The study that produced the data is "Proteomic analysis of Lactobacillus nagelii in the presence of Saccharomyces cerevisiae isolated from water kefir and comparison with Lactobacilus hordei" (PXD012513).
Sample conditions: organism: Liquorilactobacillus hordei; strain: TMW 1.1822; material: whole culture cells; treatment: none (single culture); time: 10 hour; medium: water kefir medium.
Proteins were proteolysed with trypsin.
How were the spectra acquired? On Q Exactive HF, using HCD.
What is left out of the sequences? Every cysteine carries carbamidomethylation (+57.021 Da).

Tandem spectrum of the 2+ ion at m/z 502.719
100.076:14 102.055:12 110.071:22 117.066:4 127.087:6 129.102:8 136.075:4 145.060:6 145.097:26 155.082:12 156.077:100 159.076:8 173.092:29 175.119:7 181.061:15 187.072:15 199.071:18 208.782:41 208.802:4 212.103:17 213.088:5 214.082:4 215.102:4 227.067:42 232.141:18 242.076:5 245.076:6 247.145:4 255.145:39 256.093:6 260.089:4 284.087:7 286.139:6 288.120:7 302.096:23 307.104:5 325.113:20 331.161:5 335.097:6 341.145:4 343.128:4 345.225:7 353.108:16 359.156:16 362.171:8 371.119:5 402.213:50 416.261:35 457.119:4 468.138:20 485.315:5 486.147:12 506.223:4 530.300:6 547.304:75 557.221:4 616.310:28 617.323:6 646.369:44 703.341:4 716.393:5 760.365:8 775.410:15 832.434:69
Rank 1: EDGSDVFVH
Estimated confidence: 0.99
Modifications: none; Molecular formula: C43H61N11O17; Calculated monoisotopic mass: 1003.4247 Da; Bonds covered: 6 of 8; Measured neutral mass: 1003.423 Da; Order not fixed by the main ion series: E1-D2, D5-V6
Marked peaks:
* 156.077 = y1
* 402.213 = y3
* 227.067 = b2-H2O
* 255.145 = y2
* 616.310 = y5
* 302.096 = b3
* 110.071 = H immonium
* 359.156 = int(GSDV)
* 486.147 = b5-H2O
* 102.055 = a1
* 760.365 = y7
* 362.171 = int(DVF)
* 284.087 = b3-H2O
* 245.076 = b2
* 242.076 = int(DGS-H2O)
* 371.119 = b4-H2O
* 703.341 = y6
* 260.089 = int(DGS)